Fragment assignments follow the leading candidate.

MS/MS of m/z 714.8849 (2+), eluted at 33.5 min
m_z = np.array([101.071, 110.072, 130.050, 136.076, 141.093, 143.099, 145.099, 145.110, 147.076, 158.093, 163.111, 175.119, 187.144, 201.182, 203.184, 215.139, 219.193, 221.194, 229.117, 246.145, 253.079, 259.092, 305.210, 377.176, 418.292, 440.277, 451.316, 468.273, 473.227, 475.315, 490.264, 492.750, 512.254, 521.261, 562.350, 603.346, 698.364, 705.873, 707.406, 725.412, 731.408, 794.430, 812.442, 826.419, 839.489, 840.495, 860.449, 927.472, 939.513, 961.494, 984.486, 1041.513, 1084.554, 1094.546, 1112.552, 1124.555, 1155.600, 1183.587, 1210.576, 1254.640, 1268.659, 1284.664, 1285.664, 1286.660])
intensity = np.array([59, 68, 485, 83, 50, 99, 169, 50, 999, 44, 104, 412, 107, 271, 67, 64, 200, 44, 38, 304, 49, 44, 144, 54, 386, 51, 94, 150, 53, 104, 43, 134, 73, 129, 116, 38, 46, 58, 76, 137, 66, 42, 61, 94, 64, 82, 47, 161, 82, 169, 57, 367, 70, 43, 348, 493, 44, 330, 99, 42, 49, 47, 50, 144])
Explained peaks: y1 +R = 175.12; y3 +SD = 377.18; y4 +I = 490.26; y5 +I = 603.35; y6 +Q = 731.41; y7 +E = 860.45; y8 +T = 961.49; b1 +(+304.21)-Y = 468.27; b3 +TE = 698.36; b4 +Q = 826.42; b5 +I = 939.51; b8 +ISD = 1254.64; y1-17 = 158.09; y4-17 = 473.23; a1 = 440.28; prec-18^2 = 705.87; imm. Q = 101.07; imm. Y = 136.08; intact tag = 305.21
Rank 1: (+304.21)-YTEQIISDR (confidence 99%)
Molecular formula: C55[13C]7H101N16[15N]O21 | Monoisotopic mass: 1427.7563 Da | Mass error: -0.7 ppm | Precursor neutral mass: 1427.755 Da | Order taken from the database: S7-D8

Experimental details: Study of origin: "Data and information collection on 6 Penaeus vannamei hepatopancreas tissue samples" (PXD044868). The sample analysed here came from Penaeus vannamei. The sample: material: hepatopancreas; treatment: white spot syndrome virus infection; time: 12 h post infection. The digest was prepared with trypsin. Acquired on Q Exactive HF.